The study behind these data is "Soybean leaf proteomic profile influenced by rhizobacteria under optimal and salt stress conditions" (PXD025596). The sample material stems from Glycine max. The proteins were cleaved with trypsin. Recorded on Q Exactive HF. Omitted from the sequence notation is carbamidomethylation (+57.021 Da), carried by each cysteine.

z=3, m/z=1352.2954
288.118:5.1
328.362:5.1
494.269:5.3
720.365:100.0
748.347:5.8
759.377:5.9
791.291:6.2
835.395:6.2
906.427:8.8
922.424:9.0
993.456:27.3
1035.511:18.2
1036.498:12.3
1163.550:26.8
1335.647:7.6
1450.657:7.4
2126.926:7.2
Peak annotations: y4 (494.27), y6 (720.37), y7 (835.40), y8 (906.43), y9 (993.46), y11 (1163.55), y13 (1335.65), y14 (1450.66), b8 (922.42), b9 (1035.51), int(TGE) (288.12)
Interpretation: YLGPFSEQIPSYLTGEFPGDYGWDTAGLSADPETFAR
Match confidence: fairly confident, 90%
Calculated mass: 4053.8585 Da | Precursor error: +1.4 ppm | Explained intensity: 84% | Backbone bonds with an ion: 10 of 36 | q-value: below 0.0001